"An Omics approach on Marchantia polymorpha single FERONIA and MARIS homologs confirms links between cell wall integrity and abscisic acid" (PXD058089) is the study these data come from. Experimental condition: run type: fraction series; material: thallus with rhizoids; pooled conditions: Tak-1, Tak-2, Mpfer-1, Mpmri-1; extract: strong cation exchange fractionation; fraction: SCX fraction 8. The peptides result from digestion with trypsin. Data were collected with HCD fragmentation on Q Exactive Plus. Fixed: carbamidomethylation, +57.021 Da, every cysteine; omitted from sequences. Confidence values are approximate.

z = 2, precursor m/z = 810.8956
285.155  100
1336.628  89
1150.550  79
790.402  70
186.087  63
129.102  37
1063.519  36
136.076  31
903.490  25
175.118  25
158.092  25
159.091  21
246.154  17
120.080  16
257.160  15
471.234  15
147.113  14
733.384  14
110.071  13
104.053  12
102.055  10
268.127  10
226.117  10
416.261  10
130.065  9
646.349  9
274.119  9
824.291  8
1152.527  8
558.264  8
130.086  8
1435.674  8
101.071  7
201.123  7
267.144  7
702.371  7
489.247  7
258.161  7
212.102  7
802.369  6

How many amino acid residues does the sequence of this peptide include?
Number of residues: 15.

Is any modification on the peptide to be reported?
The answer is no.

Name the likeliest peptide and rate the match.
NAVWSCLGSTEAVAR
Reliability: 99%

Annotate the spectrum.
285.155 = b3; 1336.628 = y12; 1150.550 = y11; 790.402 = y8; 186.087 = b2; 1063.519 = y10; 903.490 = y9; 175.118 = y1; 158.092 = a2; 159.091 = imm W; 246.154 = y2; 257.160 = a3; 471.234 = b4; 733.384 = y7; 102.055 = imm E; 268.127 = b3-NH3; 416.261 = y4; 646.349 = y6; 274.119 = WS internal; 558.264 = b5; 267.144 = b3-H2O

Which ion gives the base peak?
That peak, m/z 285.155, is b3: the first 3 residues (NAV), charge 1+.

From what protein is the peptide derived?
glycerol kinase (Mp_6g11420, A0AAF6BQX4), residues 108 to 122; number of other genes with the same peptide: 1.